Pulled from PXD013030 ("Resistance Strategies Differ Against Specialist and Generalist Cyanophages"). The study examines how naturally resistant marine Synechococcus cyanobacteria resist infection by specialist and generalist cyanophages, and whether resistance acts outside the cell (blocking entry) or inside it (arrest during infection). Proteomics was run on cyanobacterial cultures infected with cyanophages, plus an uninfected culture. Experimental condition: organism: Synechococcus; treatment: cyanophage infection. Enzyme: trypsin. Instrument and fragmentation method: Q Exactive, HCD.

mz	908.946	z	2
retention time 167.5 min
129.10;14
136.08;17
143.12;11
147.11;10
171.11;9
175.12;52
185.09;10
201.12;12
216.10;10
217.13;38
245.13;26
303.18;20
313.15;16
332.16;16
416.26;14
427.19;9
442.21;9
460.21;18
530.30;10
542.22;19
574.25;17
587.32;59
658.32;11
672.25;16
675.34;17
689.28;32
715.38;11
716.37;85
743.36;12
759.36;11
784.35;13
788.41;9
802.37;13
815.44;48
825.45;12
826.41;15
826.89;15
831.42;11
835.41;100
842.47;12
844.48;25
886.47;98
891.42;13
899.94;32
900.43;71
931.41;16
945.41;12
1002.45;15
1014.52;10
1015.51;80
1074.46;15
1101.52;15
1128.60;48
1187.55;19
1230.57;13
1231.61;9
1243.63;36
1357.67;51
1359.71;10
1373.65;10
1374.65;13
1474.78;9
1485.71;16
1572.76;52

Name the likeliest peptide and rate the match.
FPSQNDLEAVQ(deam)GNIQR (98%)

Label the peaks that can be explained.
143.12 internal AV-CO; 171.11 internal AV; 175.12 y1; 185.09 internal PS; 216.10 internal SQ; 217.13 a2; 245.13 b2; 303.18 y2; 313.15 internal PSQ; 332.16 b3; 416.26 y3; 427.19 internal PSQN; 442.21 b4-H2O; 460.21 b4; 530.30 y4; 542.22 internal PSQND; 574.25 b5; 587.32 y5; 672.25 b6-NH3; 689.28 b6; 716.37 y6; 743.36 y13^2+; 802.37 b7; 815.44 y7; 826.41 y15-H2O^2+; 826.89 y15-NH3^2+; 835.41 y15^2+; 886.47 y8; 899.94 p-H2O^2+; 900.43 p-NH3^2+; 931.41 b8; 1002.45 b9; 1015.51 y9; 1101.52 b10; 1128.60 y10; 1230.57 b11; 1243.63 y11; 1357.67 y12; 1485.71 y13; 1572.76 y14

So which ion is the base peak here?
At m/z 835.41: y15^2+, corresponding to the last 15 residues (PSQNDLEAVQGNIQR), charge 2+.